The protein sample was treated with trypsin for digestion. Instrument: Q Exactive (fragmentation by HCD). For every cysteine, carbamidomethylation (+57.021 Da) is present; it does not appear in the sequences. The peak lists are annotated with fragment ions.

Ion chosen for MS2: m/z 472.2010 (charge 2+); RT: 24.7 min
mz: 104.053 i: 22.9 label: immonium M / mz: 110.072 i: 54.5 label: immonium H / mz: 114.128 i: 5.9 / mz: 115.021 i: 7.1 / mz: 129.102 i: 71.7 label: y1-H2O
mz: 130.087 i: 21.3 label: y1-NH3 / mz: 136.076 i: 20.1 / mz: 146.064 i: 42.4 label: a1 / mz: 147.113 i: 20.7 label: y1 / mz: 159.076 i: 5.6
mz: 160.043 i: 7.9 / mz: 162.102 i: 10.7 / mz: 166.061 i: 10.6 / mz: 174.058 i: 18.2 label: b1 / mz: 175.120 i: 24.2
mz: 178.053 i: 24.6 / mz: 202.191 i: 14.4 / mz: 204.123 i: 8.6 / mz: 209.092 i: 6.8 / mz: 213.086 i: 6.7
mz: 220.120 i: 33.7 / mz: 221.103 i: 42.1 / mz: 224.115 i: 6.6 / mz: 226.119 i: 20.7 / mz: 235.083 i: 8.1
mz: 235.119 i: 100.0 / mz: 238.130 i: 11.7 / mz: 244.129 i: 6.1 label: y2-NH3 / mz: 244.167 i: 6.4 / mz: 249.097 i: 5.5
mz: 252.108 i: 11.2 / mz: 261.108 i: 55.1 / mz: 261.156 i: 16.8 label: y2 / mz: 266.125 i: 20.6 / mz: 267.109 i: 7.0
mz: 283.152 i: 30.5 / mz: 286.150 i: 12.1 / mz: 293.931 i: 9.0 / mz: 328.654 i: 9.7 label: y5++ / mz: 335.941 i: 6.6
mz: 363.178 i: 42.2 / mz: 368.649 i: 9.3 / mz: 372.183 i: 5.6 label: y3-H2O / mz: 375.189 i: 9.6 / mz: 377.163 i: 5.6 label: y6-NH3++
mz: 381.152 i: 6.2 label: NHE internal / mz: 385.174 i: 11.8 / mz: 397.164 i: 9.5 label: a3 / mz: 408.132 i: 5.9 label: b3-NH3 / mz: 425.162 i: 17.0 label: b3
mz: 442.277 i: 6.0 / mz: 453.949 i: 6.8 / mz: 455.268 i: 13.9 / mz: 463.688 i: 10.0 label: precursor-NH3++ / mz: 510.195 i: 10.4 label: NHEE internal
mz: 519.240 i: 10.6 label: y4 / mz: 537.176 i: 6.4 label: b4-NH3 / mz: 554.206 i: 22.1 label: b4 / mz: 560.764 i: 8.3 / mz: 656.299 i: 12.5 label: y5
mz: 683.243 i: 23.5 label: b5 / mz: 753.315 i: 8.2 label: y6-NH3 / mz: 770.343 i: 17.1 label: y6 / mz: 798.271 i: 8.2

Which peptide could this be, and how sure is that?
(ac)-MNHEENK
How sure: very strong

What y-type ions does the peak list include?
y1, y2, y4, y5 and y6.

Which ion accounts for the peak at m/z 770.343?
m/z 770.343 is identified as y6, representing the last 6 residues (NHEENK), charge 1+.

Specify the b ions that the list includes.
b1, b3, b4 and b5.